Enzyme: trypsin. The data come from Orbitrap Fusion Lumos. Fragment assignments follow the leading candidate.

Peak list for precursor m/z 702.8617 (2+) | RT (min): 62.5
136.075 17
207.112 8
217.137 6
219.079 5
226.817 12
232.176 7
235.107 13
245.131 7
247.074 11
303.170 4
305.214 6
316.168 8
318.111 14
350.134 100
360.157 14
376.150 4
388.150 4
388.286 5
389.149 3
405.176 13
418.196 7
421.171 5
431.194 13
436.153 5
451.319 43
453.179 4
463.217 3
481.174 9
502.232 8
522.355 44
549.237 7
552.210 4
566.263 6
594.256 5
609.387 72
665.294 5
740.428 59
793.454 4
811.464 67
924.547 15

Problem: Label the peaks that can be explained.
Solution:
* 136.075 = imm(Y)
* 207.112 = a2
* 217.137 = int ML-CO
* 219.079 = int MS
* 235.107 = b2
* 245.131 = int ML
* 247.074 = int DM
* 305.214 = intact tag
* 316.168 = int MLA
* 318.111 = int ADM
* 350.134 = b3
* 360.157 = int DML
* 431.194 = int ADML
* 451.319 = y1
* 453.179 = a4
* 481.174 = b4
* 522.355 = y2
* 566.263 = a5
* 594.256 = b5
* 609.387 = y3
* 665.294 = b6
* 740.428 = y4
* 793.454 = y5-H2O
* 811.464 = y5
* 924.547 = y6

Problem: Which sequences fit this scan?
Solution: YADMLAMSAK(tmtpro) (99%)

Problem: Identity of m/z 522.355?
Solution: The ion at m/z 522.355 is y2, corresponding to the last 2 residues (AK), charge 1+.

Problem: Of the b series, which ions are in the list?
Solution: b2, b3, b4, b5 and b6.